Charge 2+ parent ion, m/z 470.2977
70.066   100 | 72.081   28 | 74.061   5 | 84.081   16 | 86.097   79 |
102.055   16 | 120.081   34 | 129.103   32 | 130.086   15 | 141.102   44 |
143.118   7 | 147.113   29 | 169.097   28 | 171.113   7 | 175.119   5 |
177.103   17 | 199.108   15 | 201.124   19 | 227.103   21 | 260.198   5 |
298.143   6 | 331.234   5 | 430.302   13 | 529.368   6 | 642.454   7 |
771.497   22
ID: APELVVALK
Estimated confidence: 99%
Modifications: none; Chemical formula: C44H78N10O12; Share of listed intensity explained: 86%; Bond coverage: 7 of 8; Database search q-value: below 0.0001; Neutral mass: 938.581 Da
What each peak is: 70.066 immonium P, 72.081 immonium V, 84.081 immonium K-NH3, 86.097 immonium L/I, 102.055 immonium E, 129.103 y(1)-H2O, 130.086 y(1)-NH3, 141.102 a(2), 143.118 internal VA-CO, 147.113 y(1), 169.097 b(2), 171.113 internal VA, 199.108 internal PE-CO, 227.103 internal PE, 260.198 y(2), 298.143 b(3), 331.234 y(3), 430.302 y(4), 529.368 y(5), 642.454 y(6), 771.497 y(7)

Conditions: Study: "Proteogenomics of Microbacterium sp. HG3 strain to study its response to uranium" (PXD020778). Source species: Microbacterium sp. Recorded for this sample: strain: HG3. Digestion enzyme: trypsin. The instrument was Q Exactive HF.